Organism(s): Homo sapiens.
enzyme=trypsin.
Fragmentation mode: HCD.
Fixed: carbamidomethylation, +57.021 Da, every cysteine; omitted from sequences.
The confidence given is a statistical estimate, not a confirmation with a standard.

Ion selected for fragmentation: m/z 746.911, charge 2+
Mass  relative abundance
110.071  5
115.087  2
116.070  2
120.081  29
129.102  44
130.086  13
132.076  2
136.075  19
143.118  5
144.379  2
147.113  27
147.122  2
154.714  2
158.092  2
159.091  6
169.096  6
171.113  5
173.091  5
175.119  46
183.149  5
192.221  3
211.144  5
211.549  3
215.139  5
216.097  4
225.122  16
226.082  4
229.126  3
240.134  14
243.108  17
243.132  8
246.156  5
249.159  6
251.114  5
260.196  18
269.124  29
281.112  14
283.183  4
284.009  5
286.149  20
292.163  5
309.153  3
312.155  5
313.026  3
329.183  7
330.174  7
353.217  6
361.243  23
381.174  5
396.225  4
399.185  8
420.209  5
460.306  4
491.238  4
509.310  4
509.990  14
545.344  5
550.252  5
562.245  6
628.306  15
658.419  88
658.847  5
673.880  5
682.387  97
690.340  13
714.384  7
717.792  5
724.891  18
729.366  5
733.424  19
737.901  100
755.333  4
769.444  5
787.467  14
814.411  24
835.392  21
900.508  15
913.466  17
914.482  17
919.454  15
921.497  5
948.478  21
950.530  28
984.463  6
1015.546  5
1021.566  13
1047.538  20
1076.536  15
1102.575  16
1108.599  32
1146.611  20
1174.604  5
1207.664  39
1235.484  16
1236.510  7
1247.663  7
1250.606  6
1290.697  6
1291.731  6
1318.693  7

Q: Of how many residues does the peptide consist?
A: A total of 13 residues.

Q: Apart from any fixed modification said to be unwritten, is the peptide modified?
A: No.

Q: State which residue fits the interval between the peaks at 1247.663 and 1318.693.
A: Spacing 71.030 -> alanine (A), residue mass 71.037.

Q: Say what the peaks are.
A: immonium Y at 136.075; y1-NH3 at 158.092; internal-TA at 173.091; y1 at 175.119; internal-EL-CO at 215.139; internal-EL-H2O at 225.122; y2-NH3 at 229.126; internal-EL at 243.132; y2 at 246.156; b2-NH3 at 269.124; b2 at 286.149; y3-NH3 at 330.174; y5 at 545.344; y6 at 658.419; y12-NH3++ at 673.880; y12++ at 682.387; precursor-H2O++ at 737.901; y7 at 787.467; b7 at 835.392; b8 at 948.478; y8 at 950.530; y9 at 1021.566; b9 at 1047.538; y10 at 1108.599; b10 at 1146.611; y11 at 1207.664; b11 at 1247.663; a12 at 1290.697; b12 at 1318.693

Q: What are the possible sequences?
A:
1) ERVSAYELVVTAR (very high)

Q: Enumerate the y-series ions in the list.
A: y1, y2, y5, y6, y7, y8, y9, y10, y11 and y12.